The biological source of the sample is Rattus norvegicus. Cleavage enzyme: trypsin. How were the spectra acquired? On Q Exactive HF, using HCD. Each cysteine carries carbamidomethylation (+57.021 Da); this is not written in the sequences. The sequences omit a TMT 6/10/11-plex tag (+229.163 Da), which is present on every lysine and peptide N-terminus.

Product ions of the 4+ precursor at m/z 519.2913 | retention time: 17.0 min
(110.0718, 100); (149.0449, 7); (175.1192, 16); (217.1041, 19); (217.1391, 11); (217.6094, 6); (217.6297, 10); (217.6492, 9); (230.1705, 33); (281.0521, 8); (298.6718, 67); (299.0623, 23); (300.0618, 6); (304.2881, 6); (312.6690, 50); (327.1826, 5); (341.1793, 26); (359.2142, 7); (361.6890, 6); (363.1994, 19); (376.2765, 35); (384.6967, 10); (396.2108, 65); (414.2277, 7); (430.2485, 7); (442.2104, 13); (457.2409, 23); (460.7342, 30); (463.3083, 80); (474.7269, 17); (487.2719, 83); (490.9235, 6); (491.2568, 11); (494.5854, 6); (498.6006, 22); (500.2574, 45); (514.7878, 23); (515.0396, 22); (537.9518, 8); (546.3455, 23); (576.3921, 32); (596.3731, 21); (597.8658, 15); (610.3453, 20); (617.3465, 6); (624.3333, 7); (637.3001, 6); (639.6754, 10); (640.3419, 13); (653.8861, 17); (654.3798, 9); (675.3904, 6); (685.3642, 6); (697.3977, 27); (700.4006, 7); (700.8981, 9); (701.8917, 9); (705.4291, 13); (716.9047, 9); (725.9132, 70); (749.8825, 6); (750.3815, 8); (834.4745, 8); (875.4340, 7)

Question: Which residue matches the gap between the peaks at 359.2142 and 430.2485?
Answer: Taking the difference yields 71.0343, in agreement with alanine (A), residue mass 71.0371.

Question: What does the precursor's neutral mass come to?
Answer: The m/z less the proton mass (1.00728), all multiplied by 4, is 2073.136 Da.

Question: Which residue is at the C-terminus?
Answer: K, that is, lysine.

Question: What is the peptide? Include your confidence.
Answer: EAGHGSDKEEISK
Confidence: near certain

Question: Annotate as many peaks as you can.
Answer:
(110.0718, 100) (imm H); (149.0449, 7) (unassigned); (175.1192, 16) (unassigned); (217.1041, 19) (unassigned); (217.1391, 11) (unassigned); (217.6094, 6) (unassigned); (217.6297, 10) (unassigned); (217.6492, 9) (unassigned); (230.1705, 33) (intact tag); (281.0521, 8) (unassigned); (298.6718, 67) (unassigned); (299.0623, 23) (unassigned); (300.0618, 6) (unassigned); (304.2881, 6) (unassigned); (312.6690, 50) (b4++); (327.1826, 5) (unassigned); (341.1793, 26) (b5++); (359.2142, 7) (b1); (361.6890, 6) (unassigned); (363.1994, 19) (unassigned); (376.2765, 35) (y1); (384.6967, 10) (b6++); (396.2108, 65) (unassigned); (414.2277, 7) (b8+++); (430.2485, 7) (b2); (442.2104, 13) (b7++); (457.2409, 23) (b9+++); (460.7342, 30) (unassigned); (463.3083, 80) (y2); (474.7269, 17) (unassigned); (487.2719, 83) (b3); (490.9235, 6) (unassigned); (491.2568, 11) (unassigned); (494.5854, 6) (unassigned); (498.6006, 22) (unassigned); (500.2574, 45) (b10+++); (514.7878, 23) (p-H2O++++); (515.0396, 22) (p-NH3++++); (537.9518, 8) (b11+++); (546.3455, 23) (unassigned); (576.3921, 32) (y3); (596.3731, 21) (y6++); (597.8658, 15) (unassigned); (610.3453, 20) (unassigned); (617.3465, 6) (int. GSDK); (624.3333, 7) (b4); (637.3001, 6) (unassigned); (639.6754, 10) (unassigned); (640.3419, 13) (unassigned); (653.8861, 17) (y7++); (654.3798, 9) (unassigned); (675.3904, 6) (unassigned); (685.3642, 6) (b9++); (697.3977, 27) (y8++); (700.4006, 7) (unassigned); (700.8981, 9) (unassigned); (701.8917, 9) (unassigned); (705.4291, 13) (y4); (716.9047, 9) (y9-H2O++); (725.9132, 70) (y9++); (749.8825, 6) (b10++); (750.3815, 8) (b6-H2O); (834.4745, 8) (y5); (875.4340, 7) (unassigned)

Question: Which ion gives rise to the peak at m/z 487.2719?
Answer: The signal at m/z 487.2719 corresponds to b3, namely the first 3 residues (EAG), charge 1+.

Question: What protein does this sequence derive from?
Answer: Plasma membrane calcium-transporting ATPase 4 (Atp2b4, Q64542), residues 1059 to 1071.

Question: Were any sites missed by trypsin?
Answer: Number missed: 1, directly after K8.

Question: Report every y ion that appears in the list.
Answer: y1, y2, y3, y4, y5, y6, y7, y8 and y9.